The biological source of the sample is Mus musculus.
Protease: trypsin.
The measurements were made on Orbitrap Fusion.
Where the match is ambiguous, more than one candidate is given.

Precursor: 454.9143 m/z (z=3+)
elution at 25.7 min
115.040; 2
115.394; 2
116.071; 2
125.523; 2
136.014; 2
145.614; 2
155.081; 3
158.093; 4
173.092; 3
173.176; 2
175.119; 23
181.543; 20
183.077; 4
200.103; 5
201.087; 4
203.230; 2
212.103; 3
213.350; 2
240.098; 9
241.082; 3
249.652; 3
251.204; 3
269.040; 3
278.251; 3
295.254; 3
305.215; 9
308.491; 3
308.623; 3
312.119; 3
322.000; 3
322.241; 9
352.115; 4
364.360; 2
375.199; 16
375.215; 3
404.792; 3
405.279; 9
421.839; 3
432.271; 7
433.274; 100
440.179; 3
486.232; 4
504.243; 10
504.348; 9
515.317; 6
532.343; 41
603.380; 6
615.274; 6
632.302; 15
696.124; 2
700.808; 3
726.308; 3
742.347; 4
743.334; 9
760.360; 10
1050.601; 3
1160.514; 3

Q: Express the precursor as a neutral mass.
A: The m/z less the proton mass (1.00728), all multiplied by 3, is 1361.721 Da.

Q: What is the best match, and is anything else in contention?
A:
* [TMTpro]-QVAQQEAER | almost certain, 99%

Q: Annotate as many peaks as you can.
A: 175.119 -> y1 +R | 375.199 -> y3 +AE | 504.243 -> y4 +E | 632.302 -> y5 +Q | 760.360 -> y6 +Q | 433.274 -> b1 +[TMTpro]-Q | 532.343 -> b2 +V | 603.380 -> b3 +A | 158.093 -> y1-NH3 | 486.232 -> y4-H2O | 615.274 -> y5-NH3 | 742.347 -> y6-H2O | 743.334 -> y6-NH3 | 515.317 -> b2-NH3 | 405.279 -> a1 | 504.348 -> a2 | 173.092 -> int EA-CO | 183.077 -> int EA-H2O | 200.103 -> int AQ | 201.087 -> int EA | 305.215 -> whole tag

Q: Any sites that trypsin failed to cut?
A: No, none.

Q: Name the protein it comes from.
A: Prohibitin 1 (Phb1, P67778), residues 187 to 195.